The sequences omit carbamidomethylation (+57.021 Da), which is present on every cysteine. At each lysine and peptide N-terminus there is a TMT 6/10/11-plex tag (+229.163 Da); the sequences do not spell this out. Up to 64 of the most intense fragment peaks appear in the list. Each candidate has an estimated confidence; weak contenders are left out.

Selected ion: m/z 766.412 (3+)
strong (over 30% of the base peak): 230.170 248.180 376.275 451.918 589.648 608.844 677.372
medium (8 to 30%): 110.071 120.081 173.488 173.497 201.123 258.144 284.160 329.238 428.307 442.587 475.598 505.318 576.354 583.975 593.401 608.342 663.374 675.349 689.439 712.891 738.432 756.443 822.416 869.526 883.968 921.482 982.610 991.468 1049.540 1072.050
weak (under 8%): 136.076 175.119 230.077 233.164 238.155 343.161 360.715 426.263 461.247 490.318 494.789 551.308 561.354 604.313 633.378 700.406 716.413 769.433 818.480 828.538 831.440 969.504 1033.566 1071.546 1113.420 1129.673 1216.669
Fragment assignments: [(230.170, "tag ion"), (376.275, "y1"), (756.443, "b6"), (505.318, "y2"), (120.081, "F immonium"), (428.307, "b2"), (869.526, "b7"), (738.432, "b6-18"), (982.610, "b8"), (991.468, "y6-64"), (329.238, "b1"), (716.413, "y4-64"), (831.440, "y5-64"), (633.378, "y3"), (1129.673, "b9")]
Sequence: VVPGSSILFLCDM(ox)QEK
How sure: secure, 99%
Modified residues: oxidation on M13
Molecular formula: C96[13C]8H171N21[15N]2O30S2
Share of listed intensity explained: 28%
Backbone bonds with an ion: 9 of 15
Source protein: Isochorismatase domain containing 2 (ISOC2, A0A5G2QW66)
Protein's organism: Sus scrofa
Observed mass: 2296.214 Da
Probably co-isolated: STGEAFVQFASQEIAEK/3 at m/z 767.41, with y3 576.354, b4 604.313, b5 675.349, y4 689.439, y5 818.480, b6 822.416, b7 921.482, y7 1033.566, b8 1049.540

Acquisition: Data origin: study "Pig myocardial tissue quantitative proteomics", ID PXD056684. Sample origin: Sus scrofa domesticus. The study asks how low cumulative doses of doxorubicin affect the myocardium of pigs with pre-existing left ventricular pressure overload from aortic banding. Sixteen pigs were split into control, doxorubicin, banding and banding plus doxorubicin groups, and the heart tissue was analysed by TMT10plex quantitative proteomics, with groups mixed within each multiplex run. The sample: strain: Large White; material: myocardial tissue. Digestion of the proteins employed trypsin. Setup: Orbitrap Fusion, HCD.